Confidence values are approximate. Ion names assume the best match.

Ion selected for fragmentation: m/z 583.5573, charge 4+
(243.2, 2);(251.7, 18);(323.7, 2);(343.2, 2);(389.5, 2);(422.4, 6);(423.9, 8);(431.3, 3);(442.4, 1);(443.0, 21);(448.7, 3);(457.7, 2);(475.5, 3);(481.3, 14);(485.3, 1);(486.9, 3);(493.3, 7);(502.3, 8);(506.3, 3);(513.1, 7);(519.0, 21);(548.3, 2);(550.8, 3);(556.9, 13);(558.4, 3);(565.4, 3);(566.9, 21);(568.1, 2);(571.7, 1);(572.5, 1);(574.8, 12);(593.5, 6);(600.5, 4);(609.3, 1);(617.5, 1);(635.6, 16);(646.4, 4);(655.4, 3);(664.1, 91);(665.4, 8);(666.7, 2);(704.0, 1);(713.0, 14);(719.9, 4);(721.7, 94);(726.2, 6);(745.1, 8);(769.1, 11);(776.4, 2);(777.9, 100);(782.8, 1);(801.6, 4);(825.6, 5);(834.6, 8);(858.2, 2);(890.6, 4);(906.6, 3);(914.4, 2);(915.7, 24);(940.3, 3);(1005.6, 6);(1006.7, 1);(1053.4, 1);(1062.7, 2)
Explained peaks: y4 at 502.3; y4++ at 251.7; y7++ +ILD at 422.4; y8++ +E at 486.9; y9++ +C[Carbamidomethyl] at 566.9; y10++ +H at 635.6; y10+++ at 423.9; y11++ +G at 664.1; y11+++ at 443.0; y12++ +D at 721.7; y12+++ at 481.3; y13++ +I at 777.9; y13+++ at 519.0; y14++ +L at 834.6; y14+++ at 556.9; b2 +[TMT6plex]-IY at 506.3; b3 +S at 593.5; b6 +ALI at 890.6; b7 +D at 1005.6; b8 +G at 1062.7; b11++ +HC[Carbamidomethyl]E at 745.1; b12++ +I at 801.6; b14++ +LD at 915.7; y13-H2O++ at 769.1; b4-H2O at 646.4; b14-H2O++ at 906.6; a3 at 565.4; b7 isotope at 1006.7
Candidates, best first: {"[TMT6plex]-IYSALIDGHC[Carbamidomethyl]EILDNGRR": "near certain"}
PTMs: a TMT 6/10/11-plex tag on the N-terminus and carbamidomethylation on C10
Monoisotopic mass: 2330.2004 Da
Mass error: -0.1 ppm
Share of listed intensity explained: 81%
Cleavages seen: 12 of 17
Protein: 1,3-beta-glucan synthase component FKS1 (FKS1, P38631)
Protein positions: 1047-1064
Neutral mass: 2330.200 Da

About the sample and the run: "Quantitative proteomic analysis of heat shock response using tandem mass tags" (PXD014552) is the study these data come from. The sample was obtained from Saccharomyces cerevisiae. Conditions of this sample: run type: fraction series; method: TMT 2-plex, multinotch SPS-MS3, Orbitrap Fusion; fraction: super-fraction 6. Fragment tolerance: 0.5 m/z.